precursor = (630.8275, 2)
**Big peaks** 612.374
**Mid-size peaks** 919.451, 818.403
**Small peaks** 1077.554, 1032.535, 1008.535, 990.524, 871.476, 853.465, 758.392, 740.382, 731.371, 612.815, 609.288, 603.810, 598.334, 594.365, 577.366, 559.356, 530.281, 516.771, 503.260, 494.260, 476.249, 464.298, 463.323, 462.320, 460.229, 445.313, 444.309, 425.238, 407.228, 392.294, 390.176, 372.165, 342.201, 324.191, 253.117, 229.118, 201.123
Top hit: EVITSDILHSF (confident, 99%)
Mods: none | Elemental formula: C57H89N13O19 | Calculated mass: 1259.6398 Da | Explained intensity: 39% | Backbone bonds with an ion: 7 of 10 | Source protein: PR domain zinc finger protein 12 (PRDM12, Q9H4Q4) | Residues: 26-36 | Residues whose order the peaks leave open: E1-V2, D6-I7, S10-F11
Annotated peaks:
y2 253.12
y3 390.18
y4 503.26
y6 731.37
y7 818.40
y8 919.45
y8^2 460.23
y9 1032.54
y9^2 516.77
b2 229.12
b3 342.20
b5 530.28
b7 758.39
b8 871.48
b9 1008.54
y3-H2O 372.17
y5-H2O 598.33
b3-H2O 324.19
b4-H2O 425.24
b7-H2O 740.38
b8-H2O 853.47
b9-H2O 990.52
b10-H2O 1077.55
a2 201.12

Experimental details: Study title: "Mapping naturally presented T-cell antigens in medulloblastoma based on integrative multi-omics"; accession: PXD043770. The origin of the sample is Homo sapiens. Conditions of this sample: material: brain tumor tissue; clinical group: medulloblastoma; extract: HLA class I immunoprecipitation (W6/32). The peptides were analyzed without enzymatic digestion. For these measurements the instrument was Orbitrap Fusion Lumos and fragmentation was done by CID.